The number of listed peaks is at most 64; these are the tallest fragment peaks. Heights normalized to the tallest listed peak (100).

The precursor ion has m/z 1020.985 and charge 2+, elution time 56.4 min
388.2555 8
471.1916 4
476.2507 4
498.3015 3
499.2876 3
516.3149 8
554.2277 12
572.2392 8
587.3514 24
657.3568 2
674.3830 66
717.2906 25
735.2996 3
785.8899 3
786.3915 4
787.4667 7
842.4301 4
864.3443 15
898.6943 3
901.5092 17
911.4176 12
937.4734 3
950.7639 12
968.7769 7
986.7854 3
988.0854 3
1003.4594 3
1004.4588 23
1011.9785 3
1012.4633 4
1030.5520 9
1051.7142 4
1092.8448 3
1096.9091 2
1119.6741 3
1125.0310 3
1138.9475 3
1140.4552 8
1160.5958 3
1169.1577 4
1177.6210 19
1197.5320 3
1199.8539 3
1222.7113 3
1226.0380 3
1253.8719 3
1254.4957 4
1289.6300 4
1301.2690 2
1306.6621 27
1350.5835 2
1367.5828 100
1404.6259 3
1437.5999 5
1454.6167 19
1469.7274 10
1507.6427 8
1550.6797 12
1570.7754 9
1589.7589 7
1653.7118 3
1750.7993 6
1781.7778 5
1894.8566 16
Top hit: C[+39.9949]DVITYEFENISAQQLK
Chance of being right: 70%
Alternative assignments: anything else 30%
Ions assigned: 388.26 (y3), 516.31 (y4), 587.35 (y5), 674.38 (y6), 787.47 (y7), 901.51 (y8), 1030.55 (y9), 1177.62 (y10), 1306.66 (y11), 1469.73 (y12), 1570.78 (y13), 785.89 (y13 2+), 842.43 (y14 2+), 471.19 (b4), 572.24 (b5), 735.30 (b6), 864.34 (b7), 1140.46 (b9), 1254.50 (b10), 1367.58 (b11), 1454.62 (b12), 1653.71 (b14), 1781.78 (b15), 1894.86 (b16), 498.30 (y4-H2O), 499.29 (y4-NH3), 657.36 (y6-NH3), 1160.60 (y10-NH3), 1289.63 (y11-NH3), 554.23 (b5-H2O), 717.29 (b6-H2O), 1437.60 (b12-NH3), 1507.64 (b13-H2O), 1011.98 (prec-H2O 2+), 1012.46 (prec-NH3 2+), 786.39 (y13 2+ M+1)

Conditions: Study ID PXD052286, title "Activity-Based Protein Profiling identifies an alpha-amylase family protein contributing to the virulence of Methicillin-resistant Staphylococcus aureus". Species sampled: Staphylococcus aureus. Recorded for this sample: strain: USA300 JE2; material: cells; medium: tryptic soy agar with 100 mM MgCl2; time: 24 h growth; extract: streptavidin enrichment of probe-labelled proteins. Peptides were produced with trypsin as the protease. The spectra come from LTQ Orbitrap, and fragmentation was by CID.